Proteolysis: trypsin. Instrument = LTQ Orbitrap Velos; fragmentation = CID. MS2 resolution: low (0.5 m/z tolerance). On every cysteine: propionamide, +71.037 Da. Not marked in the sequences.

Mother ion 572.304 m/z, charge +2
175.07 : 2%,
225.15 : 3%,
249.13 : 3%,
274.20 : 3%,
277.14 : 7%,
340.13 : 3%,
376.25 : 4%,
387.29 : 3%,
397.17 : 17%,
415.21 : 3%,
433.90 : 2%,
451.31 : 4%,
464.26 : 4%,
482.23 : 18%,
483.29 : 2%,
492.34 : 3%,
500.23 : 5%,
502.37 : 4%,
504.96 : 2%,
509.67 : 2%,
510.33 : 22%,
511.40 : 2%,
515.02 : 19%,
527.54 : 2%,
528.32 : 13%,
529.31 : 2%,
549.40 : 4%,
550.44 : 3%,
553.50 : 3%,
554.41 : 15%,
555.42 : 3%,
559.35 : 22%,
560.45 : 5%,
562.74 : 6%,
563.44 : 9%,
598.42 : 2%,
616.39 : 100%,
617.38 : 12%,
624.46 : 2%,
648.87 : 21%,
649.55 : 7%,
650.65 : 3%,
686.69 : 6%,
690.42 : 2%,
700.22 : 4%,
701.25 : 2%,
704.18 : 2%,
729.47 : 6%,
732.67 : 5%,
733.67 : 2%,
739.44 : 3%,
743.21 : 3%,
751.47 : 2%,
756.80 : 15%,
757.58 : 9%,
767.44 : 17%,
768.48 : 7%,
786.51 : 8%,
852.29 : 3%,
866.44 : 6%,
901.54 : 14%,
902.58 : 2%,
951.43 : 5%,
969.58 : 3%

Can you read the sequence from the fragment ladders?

The uncharged mass of the precursor at m/z 572.304 (2+) is 1142.593 Da.

The y series is read from the C-terminus and starts from water plus a proton (19.018):
y1 175.07: +156.05 = R
y2 274.20: +99.13 = V
y4 502.37: +228.17 = tentatively D + L/I, or E + V, or M + P, or N + N, order unknown
y5 559.35: +56.98 = G
y6 616.39: +57.04 = G
y7 729.47: +113.08 = L/I
y8 786.51: +57.04 = G
y9 901.54: +115.03 = D
Intact peptide (MH+) less the final y ion: 242.06 = tentatively E + L/I, or K/Q + N, order unknown

b series, reading in from the N-terminus, initial value a proton (1.007):
b 415.21: +414.20 = a gap, left open
b 528.32: +113.11 = L/I
b 969.58: +441.26 = a gap, left open
From: last b ion; to: whole peptide (MH+ - H2O); difference: 156.01 = R

What the steps support is (242.06 Da)DGLGG(228.17 Da)VR; they leave the rest open. L stands for leucine or isoleucine, which have the same mass.

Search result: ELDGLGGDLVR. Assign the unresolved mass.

242.06 Da is EL, whose residues add up to 242.127.
228.17 Da is DL, whose residues add up to 228.111.
The whole peptide comes to 1142.593 Da, against 1142.593 measured.

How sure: 0.99
Annotation: 175.07 -> y1 +R, 274.20 -> y2 +V, 502.37 -> y4 +DL, 559.35 -> y5 +G, 616.39 -> y6 +G, 729.47 -> y7 +L, 786.51 -> y8 +G, 901.54 -> y9 +D, 451.31 -> y9++, 415.21 -> b4, 528.32 -> b5 +L, 969.58 -> b10, 598.42 -> y6-H2O, 225.15 -> b2-H2O, 340.13 -> b3-H2O, 397.17 -> b4-H2O, 510.33 -> b5-H2O, 739.44 -> b8-H2O, 951.43 -> b10-H2O, 563.44 -> parent-H2O++, 511.40 -> b5-H2O 13C, 529.31 -> b5 13C, 560.45 -> y5 13C, 617.38 -> y6 13C, 902.58 -> y9 13C